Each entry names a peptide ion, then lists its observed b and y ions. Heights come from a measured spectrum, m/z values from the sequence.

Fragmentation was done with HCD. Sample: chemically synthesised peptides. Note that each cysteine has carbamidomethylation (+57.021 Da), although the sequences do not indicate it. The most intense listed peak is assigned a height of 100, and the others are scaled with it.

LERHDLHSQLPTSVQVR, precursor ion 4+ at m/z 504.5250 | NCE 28
(175.119,11) y1, (201.627,2) y3++, (243.134,2) b2, (251.161,4) y4++, (274.187,14) y2,
(294.677,2) y5++, (326.164,2) b5++, (372.856,12) b9+++, (382.706,2) b6++, (393.727,11) y7++,
(399.235,1) b3, (402.246,63) y3, (410.551,4) b10+++, (442.902,2) b11+++, (451.236,10) b7++,
(476.585,3) b12+++, (494.752,9) b8++, (501.314,24) y4, (536.294,2) b4, (558.781,73) b9++,
(588.346,46) y5, (615.323,100) b10++, (651.321,23) b5, (663.849,4) b11++, (689.394,18) y6,
(714.373,5) b12++, (757.889,4) b13++, (764.405,5) b6, (786.447,14) y7, (901.464,2) b7,
(1116.554,2) b9, (1229.639,3) b10

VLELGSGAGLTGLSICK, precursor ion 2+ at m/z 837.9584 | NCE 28
(147.113,17) y1, (213.160,66) b2, (307.143,41) y2, (342.202,77) b3, (420.228,11) y3,
(455.286,10) b4, (507.260,42) y4, (512.308,13) b5, (667.361,20) y14++, (677.365,18) y6,
(727.398,7) b8, (778.413,41) y7, (784.420,9) b9, (788.424,10) y16++, (891.497,12) y8,
(897.504,8) b10, (948.518,56) y9, (1019.555,30) y10, (1076.577,44) y11, (1163.609,36) y12,
(1220.630,100) y13, (1333.714,30) y14, (1462.757,14) y15

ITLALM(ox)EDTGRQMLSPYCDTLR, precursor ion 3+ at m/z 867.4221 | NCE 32
(175.119,47) y1, (215.139,70) b2, (389.251,55) y3, (399.260,23) b4, (827.372,22) y6,
(849.409,100) y14++, (906.922,20) y15++, (924.424,75) y7, (971.443,45) y16++, (1011.456,44) y8,
(1044.961,34) y17++, (1101.503,47) y18++, (1124.541,20) y9

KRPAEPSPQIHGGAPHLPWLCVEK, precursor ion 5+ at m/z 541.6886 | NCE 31
(147.113,15) y1, (227.150,2) b4++, (256.145,11) b7+++, (276.155,7) y2, (285.203,4) b2,
(291.672,17) b5++, (340.198,6) b6++, (383.714,10) b7++, (432.240,2) b8++, (452.577,2) b13+++,
(453.293,4) b4, (466.239,100) y7++, (476.257,31) b14+++, (496.270,7) b9++, (508.607,3) b15+++,
(522.781,9) y8++, (534.273,4) y14+++, (535.254,17) y4, (552.812,4) b10++, (554.294,19) b16+++,
(582.336,22) b5, (591.310,3) y9++, (591.988,1) b17+++, (621.341,4) b11++, (639.837,3) y10++,
(647.005,20) y17+++, (648.339,33) y5, (675.355,1) y11++, (676.016,4) y18+++, (678.363,6) b13++,
(708.367,8) y19+++, (713.881,75) b14++, (732.377,8) y13++, (762.408,28) b15++, (766.421,5) b7,
(777.404,2) b21+++, (800.906,8) y14++, (830.937,8) b16++, (834.418,23) y6, (857.448,3) y15++,
(887.479,6) b17++, (931.471,94) y7, (970.004,3) y17++, (1044.555,5) y8

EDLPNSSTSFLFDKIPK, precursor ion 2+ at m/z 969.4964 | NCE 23
(244.166,49) y2, (245.077,6) b2, (357.250,4) y3, (358.161,2) b3, (485.345,10) y4,
(569.257,2) b5, (600.372,2) y5, (747.440,3) y6, (790.920,100) y14++, (847.462,82) y15++,
(904.975,5) y16++, (1007.592,2) y8, (1094.625,3) y9, (1195.672,5) y10, (1282.704,3) y11,
(1338.621,2) b12, (1580.832,5) y14, (1694.827,9) b15

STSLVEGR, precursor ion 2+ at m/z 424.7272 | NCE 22
(175.119,2) y1, (189.087,36) b2, (230.629,2) y4++, (232.140,11) y2, (276.119,12) b3,
(287.171,1) y5++, (330.687,7) y6++, (361.183,27) y3, (381.211,6) y7++, (389.203,9) b4,
(460.251,100) y4, (488.271,3) b5, (573.336,22) y5, (660.367,81) y6, (761.415,1) y7

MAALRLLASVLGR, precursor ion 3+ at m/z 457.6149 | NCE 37
(175.119,29) y1, (203.085,13) b2, (232.140,12) y2, (274.122,3) b3, (345.224,18) y3,
(444.293,4) y4, (492.819,5) y9++, (531.325,19) y5, (543.307,7) b5, (549.361,14) y10++,
(584.880,59) y11++, (602.362,22) y6, (620.398,100) y12++, (656.391,5) b6, (715.446,12) y7,
(828.530,19) y8

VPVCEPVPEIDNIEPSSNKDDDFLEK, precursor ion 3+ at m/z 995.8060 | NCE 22
(147.113,13) y1, (197.128,26) b2, (276.155,8) y2, (296.197,21) b3, (389.239,6) y3,
(456.228,21) b4, (536.308,25) y4, (585.270,73) b5, (682.323,14) b6, (697.825,100) y12++,
(762.347,23) y13++, (766.362,8) y6, (781.391,66) b7, (818.889,9) y14++, (875.910,25) y15++,
(1007.487,15) b9, (1103.013,46) y19++, (1120.571,12) b10, (1152.547,8) y20++, (1168.042,15) b21++,
(1201.074,100) y21++, (1225.555,16) b22++, (1235.598,16) b11, (1265.595,14) y22++, (1345.610,29) y23++,
(1349.641,12) b12, (1394.643,59) y12, (1395.145,13) y24++, (1523.686,10) y13, (1591.767,20) b14

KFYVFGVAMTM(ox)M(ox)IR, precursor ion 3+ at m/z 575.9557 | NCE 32
(175.119,26) y1, (276.171,5) b2, (288.203,11) y2, (291.641,3) y4++, (342.164,24) y5++,
(343.189,3) b5++, (371.700,5) b6++, (407.685,13) y6++, (435.238,20) y3, (439.234,9) b3,
(443.203,5) y7++, (456.753,2) b8++, (538.302,30) b4, (582.274,34) y4, (683.321,89) y5,
(742.392,100) b6, (814.362,34) y6, (841.461,57) b7, (885.399,29) y7, (912.498,39) b8,
(1041.489,3) y9, (1043.538,7) b9

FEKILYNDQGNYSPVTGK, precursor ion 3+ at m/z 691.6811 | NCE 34
(147.113,16) y1, (204.134,29) y2, (251.155,8) y5++, (277.118,19) b2, (305.182,76) y3,
(404.250,8) y4, (405.213,13) b3, (501.303,100) y5, (512.261,6) b8++, (518.297,34) b4,
(588.335,53) y6, (631.381,24) b5, (751.398,28) y7, (778.373,3) y14++, (794.445,15) b6,
(865.441,15) y8, (908.488,3) b7, (922.463,39) y9, (1023.515,7) b8, (1050.521,2) y10,
(1165.548,4) y11, (1279.591,2) y12

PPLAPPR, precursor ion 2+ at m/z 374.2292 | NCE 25
(175.119,3) y1, (195.113,4) b2, (308.197,2) b3, (325.703,100) y6++, (369.224,15) y3,
(379.234,5) b4, (440.262,28) y4, (476.287,1) b5, (553.346,22) y5, (650.398,45) y6

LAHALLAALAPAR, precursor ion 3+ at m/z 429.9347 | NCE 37
(172.108,28) y3++, (175.119,50) y1, (185.128,15) b2, (207.627,2) y4++, (246.156,13) y2,
(322.187,37) b3, (343.209,100) y3, (393.224,47) b4, (414.246,86) y4, (506.309,47) b5,
(527.330,45) y5, (598.367,20) y6, (619.393,24) b6, (669.404,8) y7, (690.430,32) b7,
(761.467,18) b8